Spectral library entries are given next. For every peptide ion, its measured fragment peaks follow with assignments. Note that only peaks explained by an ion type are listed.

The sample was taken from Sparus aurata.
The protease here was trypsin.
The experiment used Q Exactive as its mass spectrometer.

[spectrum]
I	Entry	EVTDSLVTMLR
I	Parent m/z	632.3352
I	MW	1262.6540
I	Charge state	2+
质荷比 | 相对强度 | 归属
88.040 | 11 | imm D
102.055 | 22 | a1
104.053 | 11 | imm M
175.118 | 32 | y1
185.164 | 19 | LV-CO internal
201.123 | 100 | a2
211.107 | 18 | b2-H2O
213.159 | 9 | LV internal
217.081 | 15 | TD internal
229.117 | 32 | b2
271.175 | 7 | y2-NH3
286.102 | 12 | TDS-H2O internal
288.201 | 7 | y2
304.113 | 10 | TDS internal
312.154 | 12 | b3-H2O
419.242 | 9 | y3
427.180 | 7 | b4-H2O
514.214 | 8 | b5-H2O
520.289 | 42 | y4
619.357 | 44 | y5
732.439 | 18 | y6
819.473 | 31 | y7
934.497 | 27 | y8
1035.547 | 49 | y9
Confidence: high, 99%